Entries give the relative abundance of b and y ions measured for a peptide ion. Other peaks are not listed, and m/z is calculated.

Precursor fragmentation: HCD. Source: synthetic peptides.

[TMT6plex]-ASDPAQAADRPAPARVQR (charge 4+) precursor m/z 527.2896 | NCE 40
- 175.119|14 y1
- 301.207|5 b1
- 303.178|2 y2
- 350.881|11 y9+++
- 363.722|2 y6++
- 388.239|6 b2
- 399.241|1 y7++
- 402.246|4 y3
- 436.581|1 y12+++
- 447.767|16 y8++
- 479.267|2 y13+++
- 502.946|2 y14+++
- 503.266|100 b3
- 525.818|13 y9++
- 535.297|38 y15+++
- 568.971|2 b15+++
- 600.319|7 b4
- 602.650|2 y17+++
- 606.812|2 b10++
- 618.850|2 y11++
- 644.680|2 b17+++
- 654.368|5 y12++
- 671.356|17 b5
- 690.857|2 b12++
- 718.397|4 y13++
- 753.916|5 y14++
- 799.415|2 b6
- 802.442|9 y15++
- 859.956|1 y16++
- 894.527|3 y8
- 903.472|2 y17++
- 1056.516|2 b9

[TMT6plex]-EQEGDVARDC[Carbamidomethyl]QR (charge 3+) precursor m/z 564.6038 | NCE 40
- 175.119|51 y1
- 303.178|4 y2
- 359.213|19 b1
- 452.725|83 y7++
- 463.208|30 y3
- 487.271|31 b2
- 538.749|15 y9++
- 557.788|5 b8++
- 578.235|13 y4
- 615.302|12 b9++
- 616.314|17 b3
- 667.299|5 y11++
- 673.335|16 b4
- 759.346|13 b11++
- 788.362|100 b5
- 887.431|12 b6

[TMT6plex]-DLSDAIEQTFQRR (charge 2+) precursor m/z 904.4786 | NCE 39
- 175.119|100 y1
- 331.220|7 y2
- 345.197|71 b1
- 418.230|2 y6++
- 458.281|24 b2
- 459.279|4 y3
- 545.313|15 b3
- 574.812|27 y9++
- 606.347|3 y4
- 660.340|85 b4
- 731.377|39 b5
- 732.384|43 y12++
- 817.423|18 b12++
- 835.453|6 y6
- 844.461|24 b6
- 973.504|22 b7
- 1101.562|5 b8
- 1148.617|6 y9
- 1202.610|3 b9
- 1477.737|4 b11
- 1633.838|3 b12

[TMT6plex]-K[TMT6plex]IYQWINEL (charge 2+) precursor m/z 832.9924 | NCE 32
- 261.145|2 y2
- 375.187|8 y3
- 488.271|2 y4
- 496.321|53 b4++
- 587.428|7 b1
- 589.360|100 b5++
- 645.902|69 b6++
- 674.351|2 y5
- 700.512|6 b2
- 702.924|60 b7++
- 767.445|52 b8++
- 863.576|7 b3
- 991.634|16 b4
- 1177.713|12 b5
- 1290.797|8 b6
- 1404.840|1 b7

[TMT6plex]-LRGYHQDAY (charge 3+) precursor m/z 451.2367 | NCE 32
- 182.081|26 y1
- 250.181|1 b2++
- 253.118|3 y2
- 343.254|1 b1
- 360.224|3 b4++
- 428.753|41 b5++
- 492.782|11 b6++
- 550.296|100 b7++
- 585.815|16 b8++
- 719.440|3 b4
- 856.499|4 b5

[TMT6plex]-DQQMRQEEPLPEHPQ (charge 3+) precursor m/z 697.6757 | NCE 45
- 147.076|64 y1
- 244.129|100 y2
- 345.197|16 b1
- 381.188|2 y3
- 444.732|8 b5++
- 473.256|9 b2
- 508.761|4 b6++
- 573.282|19 b7++
- 601.314|14 b3
- 607.283|2 y5
- 637.803|34 b8++
- 686.330|28 b9++
- 720.367|1 y6
- 732.355|6 b4
- 742.872|11 b10++
- 791.398|2 b11++
- 855.920|2 b12++
- 888.456|2 b5
- 1145.557|2 b7
- 1274.600|3 b8
- 1484.736|1 b10

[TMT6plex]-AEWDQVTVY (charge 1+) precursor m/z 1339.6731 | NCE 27
- 301.207|6 b1
- 430.250|13 b2
- 616.329|15 b3
- 731.356|71 b4
- 859.415|61 b5
- 958.483|100 b6
- 1059.531|72 b7
- 1158.599|89 b8

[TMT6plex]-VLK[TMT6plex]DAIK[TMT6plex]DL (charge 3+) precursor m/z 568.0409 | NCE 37
- 329.239|28 b1
- 400.294|9 b3++
- 442.323|9 b2
- 457.807|100 b4++
- 493.326|20 b5++
- 549.868|16 b6++
- 604.387|21 y3
- 630.900|14 y7++
- 687.442|30 y8++
- 717.471|19 y4
- 788.508|40 y5
- 903.535|8 y6
- 914.608|5 b4
- 985.645|2 b5
- 1098.729|2 b6

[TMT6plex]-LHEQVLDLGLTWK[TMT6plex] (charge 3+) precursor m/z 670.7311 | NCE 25
- 281.681|2 y2++
- 332.205|6 y3++
- 369.211|22 b4++
- 376.276|31 y1
- 388.747|1 y4++
- 418.745|36 b5++
- 473.800|1 y6++
- 475.287|14 b6++
- 480.313|3 b2
- 532.801|100 b7++
- 562.355|60 y2
- 589.343|22 b8++
- 609.356|6 b3
- 617.853|89 b9++
- 663.403|61 y3
- 674.395|12 b10++
- 724.919|12 b11++
- 737.414|4 b4
- 776.487|14 y4
- 833.508|35 y5
- 836.483|7 b5
- 946.592|6 y6
- 949.567|4 b6
- 1061.619|8 y7
- 1064.594|7 b7
- 1174.703|3 y8
- 1177.678|3 b8
- 1234.699|6 b9
- 1347.783|2 b10

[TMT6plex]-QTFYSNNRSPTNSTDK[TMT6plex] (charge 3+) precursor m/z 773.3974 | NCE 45
- 120.081|18 imm(F)
- 358.229|70 b1
- 376.276|100 y1
- 459.276|53 b2
- 491.303|16 y2
- 592.350|11 y3
- 606.345|46 b3
- 679.382|12 y4
- 769.408|30 b4
- 775.392|5 y12++
- 793.425|17 y5
- 856.440|14 b5
- 894.473|7 y6
- 970.483|14 b6
- 991.526|18 y7
- 1078.558|8 y8
- 1084.526|7 b7

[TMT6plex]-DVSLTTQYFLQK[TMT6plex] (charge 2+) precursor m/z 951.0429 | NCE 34
- 345.197|100 b1
- 376.276|62 y1
- 444.266|46 b2
- 504.334|45 y2
- 531.298|67 b3
- 617.418|40 y3
- 644.382|43 b4
- 745.429|34 b5
- 764.487|35 y4
- 846.477|19 b6
- 927.550|34 y5
- 974.536|43 b7
- 1055.609|11 y6
- 1137.599|32 b8
- 1156.656|18 y7
- 1257.704|19 y8
- 1284.667|20 b9
- 1370.788|6 y9
- 1397.751|13 b10
- 1457.820|9 y10
- 1525.810|5 b11
- 1556.889|5 y11

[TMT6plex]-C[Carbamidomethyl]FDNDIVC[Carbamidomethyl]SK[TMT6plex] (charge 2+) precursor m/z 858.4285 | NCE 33
- 376.276|30 y1
- 390.201|48 b1
- 463.308|32 y2
- 537.269|11 b2
- 623.338|60 y3
- 652.296|79 b3
- 722.407|41 y4
- 766.339|12 b4
- 835.491|39 y5
- 881.366|100 b5
- 950.518|18 y6
- 994.450|33 b6
- 1064.561|28 y7
- 1093.519|22 b7
- 1179.588|8 y8
- 1253.549|6 b8
- 1326.656|8 y9